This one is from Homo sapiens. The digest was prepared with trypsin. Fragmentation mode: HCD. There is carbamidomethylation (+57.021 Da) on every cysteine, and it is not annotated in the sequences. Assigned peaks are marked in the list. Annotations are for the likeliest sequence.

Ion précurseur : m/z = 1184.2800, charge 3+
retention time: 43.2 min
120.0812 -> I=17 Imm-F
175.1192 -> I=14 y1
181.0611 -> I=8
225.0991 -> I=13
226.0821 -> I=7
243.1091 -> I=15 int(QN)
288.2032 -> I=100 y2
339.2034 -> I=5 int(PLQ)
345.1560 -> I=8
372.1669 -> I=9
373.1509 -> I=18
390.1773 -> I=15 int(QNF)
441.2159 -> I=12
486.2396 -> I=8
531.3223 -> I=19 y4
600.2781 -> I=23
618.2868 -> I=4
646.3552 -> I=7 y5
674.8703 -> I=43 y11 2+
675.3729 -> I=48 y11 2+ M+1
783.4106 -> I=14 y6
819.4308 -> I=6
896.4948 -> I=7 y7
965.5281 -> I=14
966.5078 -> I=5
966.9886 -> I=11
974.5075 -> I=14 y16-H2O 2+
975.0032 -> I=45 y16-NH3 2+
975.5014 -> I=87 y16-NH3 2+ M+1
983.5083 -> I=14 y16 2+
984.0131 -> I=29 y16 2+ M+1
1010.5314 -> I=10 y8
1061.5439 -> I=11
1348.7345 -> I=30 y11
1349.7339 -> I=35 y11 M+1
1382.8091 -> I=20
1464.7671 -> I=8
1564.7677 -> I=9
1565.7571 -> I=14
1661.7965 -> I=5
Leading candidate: ELSEVKDSLDIEVKQNFIDPLQNLHDKDLR
Probability correct: 90%
Other candidates: none found
PTMs: none | Error: -3.7 ppm | Organism: Homo sapiens | Observed mass: 3549.818 Da